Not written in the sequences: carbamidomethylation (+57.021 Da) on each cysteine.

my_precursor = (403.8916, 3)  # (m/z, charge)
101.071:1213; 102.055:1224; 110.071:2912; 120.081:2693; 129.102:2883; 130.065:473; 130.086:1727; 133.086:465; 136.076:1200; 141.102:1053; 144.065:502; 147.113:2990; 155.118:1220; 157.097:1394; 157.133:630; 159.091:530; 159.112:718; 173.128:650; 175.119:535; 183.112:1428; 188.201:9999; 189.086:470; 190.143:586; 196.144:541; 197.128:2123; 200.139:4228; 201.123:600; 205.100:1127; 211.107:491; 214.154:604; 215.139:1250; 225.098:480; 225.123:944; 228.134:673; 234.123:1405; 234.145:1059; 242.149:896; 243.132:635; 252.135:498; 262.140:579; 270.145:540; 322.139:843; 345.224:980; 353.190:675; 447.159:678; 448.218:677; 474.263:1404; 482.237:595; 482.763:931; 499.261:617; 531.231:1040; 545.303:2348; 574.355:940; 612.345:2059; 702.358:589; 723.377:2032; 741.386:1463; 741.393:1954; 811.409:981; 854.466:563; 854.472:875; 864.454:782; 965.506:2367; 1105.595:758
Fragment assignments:
- a2, 200.139
- y1, 147.113
- imm(H), 110.071
- y1-H2O, 129.102
- y8-NH3, 965.506
- y5, 612.345
- y6-H2O, 723.377
- y1-NH3, 130.086
- y6, 741.386
- imm(E), 102.055
- imm(Q), 101.071
- y2, 234.145
- y8-H2O²⁺, 482.763
- y7, 854.472
- y3-H2O, 353.190
- b2, 228.134
- y4, 499.261
- y4-NH3, 482.237
- b2-NH3, 211.107
What it could be: {"NLQLELQHSK": "99%"}
Elemental formula: C52H88N16O17
Theoretical neutral mass: 1208.6513 Da
Share of listed intensity explained: 38%
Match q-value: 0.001
From protein: Acyl-coenzyme A oxidase (acox1, F1R071)
Measured neutral mass: 1208.653 Da
Order taken from the database: N1-L2, Q7-H8

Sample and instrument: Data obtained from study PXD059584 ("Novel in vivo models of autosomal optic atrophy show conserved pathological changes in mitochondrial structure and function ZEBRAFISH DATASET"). The material is from Danio rerio. Sample details: material: larval heads. Digest: trypsin. The experiment used Q Exactive as its mass spectrometer. The peak lists were processed by MaxQuant, which moves fragments of known charge to their 1+ m/z.